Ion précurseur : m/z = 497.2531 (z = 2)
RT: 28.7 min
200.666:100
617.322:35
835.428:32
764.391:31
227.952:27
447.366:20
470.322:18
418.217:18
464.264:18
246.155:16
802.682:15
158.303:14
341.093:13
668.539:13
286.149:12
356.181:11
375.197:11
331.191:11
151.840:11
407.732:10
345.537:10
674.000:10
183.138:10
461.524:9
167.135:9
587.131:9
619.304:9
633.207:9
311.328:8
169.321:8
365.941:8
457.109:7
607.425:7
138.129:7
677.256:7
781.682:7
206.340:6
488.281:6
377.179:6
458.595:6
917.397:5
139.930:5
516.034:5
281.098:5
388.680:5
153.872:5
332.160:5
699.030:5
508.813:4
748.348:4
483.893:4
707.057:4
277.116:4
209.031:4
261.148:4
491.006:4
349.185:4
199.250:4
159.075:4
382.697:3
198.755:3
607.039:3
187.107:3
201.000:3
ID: SAAFELEAR
Match confidence: high, 99%
Modifications: none; Elemental formula: C43H68N12O15; Monoisotopic mass: 992.4927 Da; Precursor mass error: -1.1 ppm; Cleavages seen: 6 of 8; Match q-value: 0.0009; Observed mass: 992.492 Da
Assigned peaks:
y5	617.32
y7	835.43
y6	764.39
y7++	418.22
y2	246.16
y3	375.20
b6	619.30
y4	488.28
b4	377.18
b7	748.35
a4	349.19
b2	159.08
y6++	382.70

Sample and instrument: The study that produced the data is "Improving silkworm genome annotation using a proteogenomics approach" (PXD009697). The sample comes from Bombyx mori. Digestion: trypsin. Acquisition instrument: LTQ Orbitrap.